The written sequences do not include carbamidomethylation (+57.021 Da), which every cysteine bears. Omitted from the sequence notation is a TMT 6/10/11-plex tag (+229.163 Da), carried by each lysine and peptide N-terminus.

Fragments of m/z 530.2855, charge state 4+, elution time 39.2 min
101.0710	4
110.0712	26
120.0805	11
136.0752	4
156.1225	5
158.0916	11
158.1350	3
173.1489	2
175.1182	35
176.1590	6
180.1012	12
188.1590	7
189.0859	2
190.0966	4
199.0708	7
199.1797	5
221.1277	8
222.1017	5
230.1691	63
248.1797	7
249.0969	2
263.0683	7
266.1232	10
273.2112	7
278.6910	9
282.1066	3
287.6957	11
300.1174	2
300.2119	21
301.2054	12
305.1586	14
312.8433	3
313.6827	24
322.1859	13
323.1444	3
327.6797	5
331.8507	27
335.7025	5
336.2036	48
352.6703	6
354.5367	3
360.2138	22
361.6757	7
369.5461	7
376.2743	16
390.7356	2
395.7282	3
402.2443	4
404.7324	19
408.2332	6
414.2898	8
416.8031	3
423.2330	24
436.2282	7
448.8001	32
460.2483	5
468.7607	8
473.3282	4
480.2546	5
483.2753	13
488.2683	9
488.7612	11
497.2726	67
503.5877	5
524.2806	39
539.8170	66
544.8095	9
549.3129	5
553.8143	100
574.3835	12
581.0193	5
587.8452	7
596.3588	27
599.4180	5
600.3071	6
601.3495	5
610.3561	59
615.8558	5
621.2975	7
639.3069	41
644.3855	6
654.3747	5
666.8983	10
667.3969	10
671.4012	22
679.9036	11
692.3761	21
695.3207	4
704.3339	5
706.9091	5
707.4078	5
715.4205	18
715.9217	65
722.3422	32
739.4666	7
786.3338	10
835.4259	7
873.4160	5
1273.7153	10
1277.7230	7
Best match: AVRN[+0.9840]HQGLLLM[+15.9949]DTTFR, probability 99%
Mods: deamidation on N4 and oxidation on M11 | Theoretical neutral mass: 2117.1254 Da | Precursor mass error: -5.9 ppm | Intensity explained: 58% | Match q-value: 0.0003 | Neutral mass: 2117.113 Da
Explained peaks: 101.07 [imm(Q)]; 110.07 [imm(H)]; 120.08 [imm(F)]; 158.09 [y1-NH3]; 175.12 [y1]; 230.17 [intact tag]; 263.07 [int(M[+15.9949]D)]; 266.12 [int(HQ)]; 273.21 [a1]; 278.69 [b3(2+)]; 301.21 [b1]; 305.16 [y2-NH3]; 312.84 [b6(3+)]; 322.19 [y2]; 323.14 [int(HQG)]; 331.85 [b7(3+)]; 336.20 [b4(2+)]; 369.55 [b8(3+)]; 395.73 [b5-H2O(2+)]; 404.73 [b5(2+)]; 423.23 [y3]; 436.23 [int(HQGL)]; 460.25 [b6-NH3(2+)]; 468.76 [b6(2+)]; 488.27 [b7-H2O(2+)]; 488.76 [b7-NH3(2+)]; 497.27 [b7(2+)]; 524.28 [y4]; 544.81 [b8-H2O(2+)]; 553.81 [b8(2+)]; 601.35 [b9-H2O(2+)]; 610.36 [b9(2+)]; 621.30 [y5-H2O]; 639.31 [y5]; 654.37 [b4-NH3]; 666.90 [b10(2+)]; 667.40 [b10(2+) M+1]; 671.40 [b4]; 722.34 [y6-CH4SO]; 786.33 [y6]; 835.43 [y7-CH4SO]

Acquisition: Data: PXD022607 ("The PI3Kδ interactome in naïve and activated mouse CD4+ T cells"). Origin (species): Mus musculus. The sample: material: CD4+ T cell blasts; extract: streptavidin affinity purification; mixed: p110δ-AviTag vs control pull-down, unstimulated vs TCR-stimulated. Protease used: trypsin. MS/MS on Q Exactive Plus, fragmentation by HCD.